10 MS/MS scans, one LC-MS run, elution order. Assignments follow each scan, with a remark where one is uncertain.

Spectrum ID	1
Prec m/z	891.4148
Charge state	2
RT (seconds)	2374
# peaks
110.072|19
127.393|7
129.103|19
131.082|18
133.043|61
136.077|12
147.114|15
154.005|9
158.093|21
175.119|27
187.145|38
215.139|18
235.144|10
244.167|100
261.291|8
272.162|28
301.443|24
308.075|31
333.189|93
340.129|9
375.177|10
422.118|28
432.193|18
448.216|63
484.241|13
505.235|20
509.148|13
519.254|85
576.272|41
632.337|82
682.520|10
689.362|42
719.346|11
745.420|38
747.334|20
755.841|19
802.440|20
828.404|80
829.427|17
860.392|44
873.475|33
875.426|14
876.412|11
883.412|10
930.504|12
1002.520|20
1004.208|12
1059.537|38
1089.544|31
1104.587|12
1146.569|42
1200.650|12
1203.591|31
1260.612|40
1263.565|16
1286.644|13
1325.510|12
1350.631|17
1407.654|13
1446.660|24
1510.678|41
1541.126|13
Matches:
  (+57.02)-TLC(+57.02)M(+15.99)NSEQILADGTR - 30%
  TLC(+57.02)M(+15.99)NSE(+57.02)QILADGTR - 25%
Neutral mass: 1780.815 Da
Peak identities (first sequence):
- 131.082: a1
- 133.043: imm C(cam)
- 158.093: y1-NH3
- 175.119: y1
- 244.167: a2
- 272.162: b2
- 308.075: int(C(+57.02)M(+15.99))
- 333.189: y3
- 422.118: int(C(+57.02)M(+15.99)N)
- 432.193: b3
- 448.216: y4
- 509.148: int(C(+57.02)M(+15.99)NS)
- 519.254: y5
- 632.337: y6
- 745.420: y7
- 747.334: y13-NH3++
- 755.841: y13++
- 873.475: y8
- 1002.520: y9
- 1089.544: y10
- 1203.591: y11
- 1263.565: b10
- 1350.631: y12
- 1446.660: y13-CH4SO
- 1510.678: y13

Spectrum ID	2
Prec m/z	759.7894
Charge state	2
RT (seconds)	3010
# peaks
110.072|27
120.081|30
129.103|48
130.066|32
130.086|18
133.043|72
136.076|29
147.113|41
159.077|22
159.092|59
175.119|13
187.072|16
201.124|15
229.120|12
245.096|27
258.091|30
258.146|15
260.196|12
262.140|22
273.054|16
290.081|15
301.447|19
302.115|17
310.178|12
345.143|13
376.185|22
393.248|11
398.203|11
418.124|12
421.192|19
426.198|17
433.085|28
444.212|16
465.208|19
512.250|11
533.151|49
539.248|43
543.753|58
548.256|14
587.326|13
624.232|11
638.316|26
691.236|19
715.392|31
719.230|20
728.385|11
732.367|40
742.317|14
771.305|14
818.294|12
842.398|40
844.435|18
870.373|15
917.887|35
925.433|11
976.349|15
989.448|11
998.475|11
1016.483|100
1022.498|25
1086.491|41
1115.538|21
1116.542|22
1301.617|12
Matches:
  C(+39.99)EC(+57.02)PM(+15.99)GFVYNDK - 75%
Neutral mass: 1517.564 Da
Peak identities:
- 120.081: imm F
- 129.103: y1-H2O
- 130.086: y1-NH3
- 133.043: imm C(cam)
- 136.076: imm Y
- 147.113: y1
- 262.140: y2
- 273.054: b2
- 376.185: y3
- 433.085: b3
- 539.248: y4
- 543.753: y9++
- 548.256: int(PM(+15.99)GFV)
- 638.316: y5
- 842.398: y7
- 989.448: y8
- 1022.498: y9-CH4SO
- 1086.491: y9

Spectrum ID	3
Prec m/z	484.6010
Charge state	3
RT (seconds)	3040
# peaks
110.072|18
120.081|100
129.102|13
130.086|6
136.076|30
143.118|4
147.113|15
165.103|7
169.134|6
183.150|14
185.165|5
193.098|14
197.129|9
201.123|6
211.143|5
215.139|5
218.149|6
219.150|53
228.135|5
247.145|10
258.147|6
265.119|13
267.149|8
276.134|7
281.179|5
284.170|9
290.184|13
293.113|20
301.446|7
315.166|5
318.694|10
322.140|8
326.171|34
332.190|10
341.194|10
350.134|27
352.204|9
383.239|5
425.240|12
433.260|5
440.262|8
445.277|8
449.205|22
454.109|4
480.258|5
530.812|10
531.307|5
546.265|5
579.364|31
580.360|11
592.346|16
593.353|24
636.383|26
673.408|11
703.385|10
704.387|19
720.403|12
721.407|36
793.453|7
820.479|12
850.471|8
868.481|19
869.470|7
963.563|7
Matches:
  YEVPIDVPVVH(+57.02)K - 60%
  YEVPID(+57.02)VPVVHK - 10%
Neutral mass: 1450.781 Da
Peak identities (first sequence):
- 110.072: imm H
- 129.102: y1-H2O
- 130.086: y1-NH3
- 136.076: imm Y
- 147.113: y1
- 265.119: a2
- 293.113: b2
- 318.694: y5++
- 326.171: int(EVP)
- 341.194: y2
- 425.240: int(VPID)
- 440.262: y3
- 530.812: y9++
- 636.383: y5
- 963.563: y8

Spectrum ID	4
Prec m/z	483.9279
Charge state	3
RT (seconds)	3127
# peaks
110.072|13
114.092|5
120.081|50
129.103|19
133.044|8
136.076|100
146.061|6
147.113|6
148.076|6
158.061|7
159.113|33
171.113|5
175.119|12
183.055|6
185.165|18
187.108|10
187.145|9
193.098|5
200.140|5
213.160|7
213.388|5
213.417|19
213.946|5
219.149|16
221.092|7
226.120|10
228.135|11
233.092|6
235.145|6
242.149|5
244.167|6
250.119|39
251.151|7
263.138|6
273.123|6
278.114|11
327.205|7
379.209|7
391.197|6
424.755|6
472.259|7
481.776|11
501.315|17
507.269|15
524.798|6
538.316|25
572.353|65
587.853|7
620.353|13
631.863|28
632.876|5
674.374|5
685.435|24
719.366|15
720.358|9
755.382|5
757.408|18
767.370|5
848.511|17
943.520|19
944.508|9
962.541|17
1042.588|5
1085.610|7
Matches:
  YGSVVSVHLFGQR as its M+1 isotope - 95%
Modifications: none; Theoretical neutral mass: 1447.7572 Da; Neutral mass: 1448.762 Da (M+1 peak); Order not shown by the fragments: Y1-G2, S3-V4, S6-V7, F10-Q12
Peak identities:
- 110.072: imm H
- 120.081: imm F
- 136.076: imm Y
- 175.119: y1
- 193.098: a2
- 221.092: b2
- 379.209: y6++
- 472.259: y8++
- 507.269: y4
- 620.353: y5
- 757.408: y6
- 943.520: y8
- 1042.588: y9

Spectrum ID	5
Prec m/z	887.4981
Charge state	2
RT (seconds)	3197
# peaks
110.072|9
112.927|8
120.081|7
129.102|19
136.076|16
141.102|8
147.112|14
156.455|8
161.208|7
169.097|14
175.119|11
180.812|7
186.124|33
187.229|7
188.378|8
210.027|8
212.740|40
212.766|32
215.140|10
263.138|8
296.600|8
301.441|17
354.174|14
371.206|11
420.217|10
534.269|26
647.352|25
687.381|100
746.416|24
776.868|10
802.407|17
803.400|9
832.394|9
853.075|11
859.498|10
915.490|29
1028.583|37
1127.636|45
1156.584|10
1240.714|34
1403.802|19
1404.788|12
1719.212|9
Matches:
  (+57.02)-GQKYIVILDPAVSTGR - 50%
  GQK(+57.02)YIVILDPAVSTGR - 25%
Neutral mass: 1772.982 Da
Peak identities (first sequence):
- 136.076: imm Y
- 141.102: int(PA-CO)
- 169.097: int(PA)
- 175.119: y1
- 354.174: b3-NH3
- 371.206: b3
- 420.217: y4
- 534.269: b4
- 647.352: b5
- 687.381: y7
- 746.416: b6
- 802.407: y8
- 859.498: b7
- 915.490: y9
- 1028.583: y10
- 1127.636: y11
- 1240.714: y12
- 1403.802: y13

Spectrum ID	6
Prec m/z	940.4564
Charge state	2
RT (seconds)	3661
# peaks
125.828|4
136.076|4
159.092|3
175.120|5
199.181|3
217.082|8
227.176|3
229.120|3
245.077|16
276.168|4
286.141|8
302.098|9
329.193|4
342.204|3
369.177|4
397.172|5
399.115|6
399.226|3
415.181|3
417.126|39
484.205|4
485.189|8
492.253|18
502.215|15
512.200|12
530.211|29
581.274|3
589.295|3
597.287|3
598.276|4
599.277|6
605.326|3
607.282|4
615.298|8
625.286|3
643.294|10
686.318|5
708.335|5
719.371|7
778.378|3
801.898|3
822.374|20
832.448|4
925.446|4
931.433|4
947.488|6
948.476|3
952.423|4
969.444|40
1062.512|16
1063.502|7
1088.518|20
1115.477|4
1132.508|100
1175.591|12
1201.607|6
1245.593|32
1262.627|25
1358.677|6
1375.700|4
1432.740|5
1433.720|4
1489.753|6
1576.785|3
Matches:
  GTGSSGGLSIDDINLSETR as its M+1 isotope - 99%
Modifications: none; Theoretical neutral mass: 1877.8967 Da; Neutral mass: 1878.898 Da (M+1 peak); Order not shown by the fragments: G1-S4, L15-E17
Peak identities:
- 175.120: y1
- 276.168: y2
- 599.277: b8-H2O
- 605.326: y5
- 686.318: b9-H2O
- 719.371: y6
- 832.448: y7
- 947.488: y8
- 1062.512: y9
- 1175.591: y10
- 1245.593: y11-NH3
- 1262.627: y11
- 1358.677: y12-NH3
- 1375.700: y12
- 1432.740: y13
- 1489.753: y14
- 1576.785: y15

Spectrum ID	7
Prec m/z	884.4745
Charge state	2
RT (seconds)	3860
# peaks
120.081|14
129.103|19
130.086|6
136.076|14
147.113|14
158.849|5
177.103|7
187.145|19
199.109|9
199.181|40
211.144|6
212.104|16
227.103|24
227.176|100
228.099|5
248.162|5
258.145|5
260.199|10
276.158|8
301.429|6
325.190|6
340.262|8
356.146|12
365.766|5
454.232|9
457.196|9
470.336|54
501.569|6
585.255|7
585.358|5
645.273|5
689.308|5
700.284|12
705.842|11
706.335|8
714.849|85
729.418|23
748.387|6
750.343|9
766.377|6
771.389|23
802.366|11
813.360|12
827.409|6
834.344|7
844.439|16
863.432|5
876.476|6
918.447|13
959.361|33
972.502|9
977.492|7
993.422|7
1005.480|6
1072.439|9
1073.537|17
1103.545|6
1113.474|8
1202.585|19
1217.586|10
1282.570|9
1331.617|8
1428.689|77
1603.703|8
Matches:
  ILLPEETQDGSDPLLK - 99%
Modifications: none; Theoretical neutral mass: 1766.9302 Da; Neutral mass: 1766.934 Da; Order not shown by the fragments: G10-S11, P13-L14
Peak identities:
- 129.103: y1-H2O
- 130.086: y1-NH3
- 147.113: y1
- 199.109: int(PE-CO)
- 199.181: a2
- 211.144: int(LP)
- 227.103: int(PE)
- 227.176: b2
- 260.199: y2
- 340.262: b3
- 356.146: int(PEE)
- 457.196: int(PEET)
- 470.336: y4
- 585.255: int(PEETQ)
- 585.358: y5
- 700.284: int(PEETQD)
- 705.842: y13-H2O++
- 706.335: y13-NH3++
- 714.849: y13++
- 729.418: y7
- 771.389: y14++
- 827.409: y8-NH3
- 844.439: y8
- 972.502: y9
- 1073.537: y10
- 1202.585: y11
- 1331.617: y12
- 1428.689: y13

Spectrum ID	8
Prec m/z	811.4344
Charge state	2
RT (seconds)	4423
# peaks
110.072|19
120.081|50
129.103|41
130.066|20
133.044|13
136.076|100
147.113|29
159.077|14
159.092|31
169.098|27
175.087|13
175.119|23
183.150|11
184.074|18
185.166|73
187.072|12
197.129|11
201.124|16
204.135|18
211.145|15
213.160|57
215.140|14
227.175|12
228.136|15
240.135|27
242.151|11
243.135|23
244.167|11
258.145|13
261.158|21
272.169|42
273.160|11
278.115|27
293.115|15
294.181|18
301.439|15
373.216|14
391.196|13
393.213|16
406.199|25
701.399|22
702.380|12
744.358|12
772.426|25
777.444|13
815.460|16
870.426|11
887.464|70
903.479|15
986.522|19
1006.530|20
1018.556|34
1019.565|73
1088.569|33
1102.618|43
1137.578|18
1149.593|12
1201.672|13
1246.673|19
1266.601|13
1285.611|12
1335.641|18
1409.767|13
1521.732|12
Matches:
  VSAYISWIND(+57.02)VIGK - 70%
Neutral mass: 1620.854 Da
Peak identities:
- 129.103: y1-H2O
- 136.076: imm Y
- 147.113: y1
- 159.092: imm W
- 169.098: b2-H2O
- 204.135: y2
- 240.135: b3-H2O
- 258.145: b3
- 702.380: y6
- 815.460: y7
- 1088.569: y9
- 1201.672: y10

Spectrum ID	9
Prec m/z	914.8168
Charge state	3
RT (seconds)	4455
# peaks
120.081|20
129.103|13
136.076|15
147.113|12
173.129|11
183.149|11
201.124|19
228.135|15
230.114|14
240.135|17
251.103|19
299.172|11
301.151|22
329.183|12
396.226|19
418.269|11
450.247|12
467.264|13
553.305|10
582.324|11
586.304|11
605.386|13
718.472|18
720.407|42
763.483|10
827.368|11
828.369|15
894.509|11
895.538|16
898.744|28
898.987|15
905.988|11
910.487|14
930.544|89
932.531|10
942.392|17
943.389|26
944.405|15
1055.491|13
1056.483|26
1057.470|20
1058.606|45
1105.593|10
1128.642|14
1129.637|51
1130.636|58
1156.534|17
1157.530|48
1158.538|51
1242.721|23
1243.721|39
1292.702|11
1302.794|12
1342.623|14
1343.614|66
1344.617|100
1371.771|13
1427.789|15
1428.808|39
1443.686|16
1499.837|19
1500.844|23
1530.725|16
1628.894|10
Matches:
  AHGILLLNSN(+0.98)AMDVSFQPIPALTYR - 45%
  AHGILLLN(+0.98)SNAMDVSFQPIPALTYR - 40%
Neutral mass: 2741.429 Da
Peak identities (first sequence):
- 120.081: imm F
- 136.076: imm Y
- 553.305: b11++
- 605.386: b6
- 718.472: b7
- 720.407: y6
- 930.544: y8
- 1058.606: y9
- 1105.593: b11
- 1292.702: y11

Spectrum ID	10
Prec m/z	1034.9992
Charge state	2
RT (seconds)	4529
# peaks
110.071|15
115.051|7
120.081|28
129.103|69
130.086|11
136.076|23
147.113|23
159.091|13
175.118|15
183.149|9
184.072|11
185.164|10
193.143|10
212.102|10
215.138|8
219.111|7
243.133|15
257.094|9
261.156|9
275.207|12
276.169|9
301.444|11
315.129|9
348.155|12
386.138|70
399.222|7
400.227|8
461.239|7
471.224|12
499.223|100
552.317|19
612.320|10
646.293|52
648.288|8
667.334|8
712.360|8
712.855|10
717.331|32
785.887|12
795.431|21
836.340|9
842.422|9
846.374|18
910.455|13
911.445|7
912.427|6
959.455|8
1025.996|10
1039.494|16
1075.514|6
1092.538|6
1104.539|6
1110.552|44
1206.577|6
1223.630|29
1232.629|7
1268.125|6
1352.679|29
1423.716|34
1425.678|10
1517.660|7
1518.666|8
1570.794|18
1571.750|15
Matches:
  C(+39.99)LELFAELAEDKDNYKK - 75%
Neutral mass: 2067.984 Da
Peak identities:
- 120.081: imm F
- 129.103: y1-H2O
- 130.086: y1-NH3
- 136.076: imm Y
- 147.113: y1
- 215.138: int(LE-CO)
- 219.111: int(FA)
- 243.133: int(LE)
- 257.094: b2
- 275.207: y2
- 348.155: int(FAE)
- 386.138: b3
- 461.239: int(ELFA)
- 499.223: b4
- 552.317: y4
- 612.320: y10++
- 646.293: b5
- 667.334: y5
- 712.360: y12++
- 712.855: y12++ iso1
- 717.331: b6
- 785.887: y13++
- 795.431: y6
- 842.422: y14++
- 846.374: b7
- 910.455: y7
- 959.455: b8
- 1025.996: parent-H2O++
- 1039.494: y8
- 1092.538: y9-H2O
- 1110.552: y9
- 1206.577: y10-NH3
- 1223.630: y10
- 1352.679: y11
- 1423.716: y12
- 1517.660: b13
- 1518.666: b13 iso1
- 1570.794: y13

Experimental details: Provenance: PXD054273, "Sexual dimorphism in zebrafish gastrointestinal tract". The specimen is from Danio rerio. Sample conditions: material: gastrointestinal tract. The protein sample was treated with trypsin for digestion. Peptides were fragmented with HCD and the spectra were recorded on Q Exactive HF.